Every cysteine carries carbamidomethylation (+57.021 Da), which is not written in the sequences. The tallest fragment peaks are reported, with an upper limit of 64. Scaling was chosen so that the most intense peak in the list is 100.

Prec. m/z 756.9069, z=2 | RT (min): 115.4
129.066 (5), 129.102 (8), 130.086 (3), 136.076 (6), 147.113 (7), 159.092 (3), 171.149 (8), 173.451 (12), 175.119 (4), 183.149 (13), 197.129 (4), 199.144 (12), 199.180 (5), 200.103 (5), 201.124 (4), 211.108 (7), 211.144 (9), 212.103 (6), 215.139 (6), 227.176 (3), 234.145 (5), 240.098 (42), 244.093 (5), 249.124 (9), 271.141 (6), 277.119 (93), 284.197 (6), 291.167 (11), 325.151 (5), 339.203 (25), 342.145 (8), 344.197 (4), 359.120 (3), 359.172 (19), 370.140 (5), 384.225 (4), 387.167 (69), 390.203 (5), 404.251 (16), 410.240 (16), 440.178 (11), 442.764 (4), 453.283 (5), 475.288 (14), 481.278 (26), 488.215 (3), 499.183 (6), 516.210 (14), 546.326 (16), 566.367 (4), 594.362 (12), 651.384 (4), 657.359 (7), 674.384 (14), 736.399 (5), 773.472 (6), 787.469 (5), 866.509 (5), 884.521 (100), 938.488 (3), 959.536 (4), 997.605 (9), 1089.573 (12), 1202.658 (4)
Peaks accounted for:
ion	m/z
y1-H2O	129.102
y1-NH3	130.086
y1	147.113
internal IP-CO	183.149
internal QA	200.103
internal IP	211.144
a2	212.103
y2	234.145
b2	240.098
internal FE-CO	249.124
internal QAA	271.141
internal FE	277.119
y3	291.167
internal PIQ	339.203
a3	359.172
b3-NH3	370.140
internal IQAA	384.225
b3	387.167
internal FEI	390.203
y4	404.251
internal PIQA	410.240
y9 2+	442.764
y5	475.288
internal PIQAA	481.278
a4	488.215
b4-NH3	499.183
b4	516.210
y6	546.326
internal PIQAAL	594.362
y7-NH3	657.359
y7	674.384
y8	787.469
y9-H2O	866.509
y9	884.521
y10	997.605
Peptide: [-17.0265]-QQFEIPIQAALGSK
Confidence: very strong
Alternative assignments: nothing close
PTMs: cyclisation to pyroglutamate on the N-terminus
Molecular formula: C69H109N17O21
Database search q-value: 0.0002
Taxon: Fusobacterium nucleatum
Residues whose order the peaks leave open: Q1-Q2

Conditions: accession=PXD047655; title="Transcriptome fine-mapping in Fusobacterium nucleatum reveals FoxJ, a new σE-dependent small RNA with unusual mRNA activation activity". The sample derives from Fusobacterium nucleatum subsp. nucleatum ATCC 23726. Conditions of this sample: strain: ATCC 23726; material: cells; genome: NZ_CP028109.1. Enzyme used for proteolysis: trypsin. Spectra were recorded on Orbitrap Fusion using HCD fragmentation.